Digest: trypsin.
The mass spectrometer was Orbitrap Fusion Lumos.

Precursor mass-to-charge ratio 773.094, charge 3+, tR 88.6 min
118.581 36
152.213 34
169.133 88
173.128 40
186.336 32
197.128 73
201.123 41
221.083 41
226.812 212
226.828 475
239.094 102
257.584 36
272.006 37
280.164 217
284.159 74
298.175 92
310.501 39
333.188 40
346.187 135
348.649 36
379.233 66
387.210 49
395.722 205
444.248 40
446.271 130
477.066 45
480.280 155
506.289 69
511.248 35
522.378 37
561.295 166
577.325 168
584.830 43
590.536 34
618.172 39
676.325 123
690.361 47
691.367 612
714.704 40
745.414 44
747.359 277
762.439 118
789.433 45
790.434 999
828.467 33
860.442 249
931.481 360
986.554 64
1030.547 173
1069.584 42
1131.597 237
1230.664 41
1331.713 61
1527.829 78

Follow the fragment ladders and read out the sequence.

Precursor (3+) at m/z 773.094: neutral mass 2316.260 Da.

Start at 19.018 (water plus a proton) and follow the y series from the C-terminus:
y 333.188: +314.170 = a gap of unknown composition
y 446.271: +113.083 = L/I
y 561.295: +115.024 = D
y 676.325: +115.030 = D
y 747.359: +71.034 = A
y 860.442: +113.083 = L/I
y 931.481: +71.039 = A
y 1030.547: +99.066 = V
y 1131.597: +101.050 = T
y 1230.664: +99.067 = V
y 1331.713: +101.049 = T
y 1527.829: +196.116 = a gap that fits P + V (order open)
Step from the final y ion to the whole peptide (MH+): 789.44 = a gap of unknown composition

b-ion ladder, read starting at the N-terminus, from a single proton (1.007):
b2 506.289: +505.282 = a gap that fits N + S, after taking off the terminal +304.21 (order open)
b3 577.325: +71.036 = A
b4 691.367: +114.042 = N
b5 790.434: +99.067 = V
b7 986.554: +196.120 = a gap that fits P + V (order open)

Reading, N- to C-terminus: <gap 505.282>ANV<gap 196.120>TVTVALADDL<gap 314.170> (unresolved stretches are given as masses). Read L as L or I.

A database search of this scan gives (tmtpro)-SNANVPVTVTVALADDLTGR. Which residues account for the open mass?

505.282 Da is (tmtpro)-SN, whose residues add up to 505.282.
196.120 Da is PV, whose residues add up to 196.121.
314.170 Da is TGR, whose residues add up to 314.170.
Whole peptide: calculated 2316.261 Da, measured 2316.260.

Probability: 0.99
Peak identities: b5+ at 790.434 | b4+ at 691.367 | y9+ at 931.481 | y7+ at 747.359 | y8+ at 860.442 | y11+ at 1131.597 | int PVT-H2O at 280.164 | y10+ at 1030.547 | b3+ at 577.325 | y5+ at 561.295 | y4+ at 446.271 | y6+ at 676.325 | a5+ at 762.439 | int PVT at 298.175 | int VP-CO at 169.133 | y15+ at 1527.829 | int VP at 197.128 | b2+ at 506.289 | b7+ at 986.554 | y13+ at 1331.713 | b8-H2O+ at 1069.584 | y12+ at 1230.664 | int VT at 201.123 | y3+ at 333.188 | int VT-CO at 173.128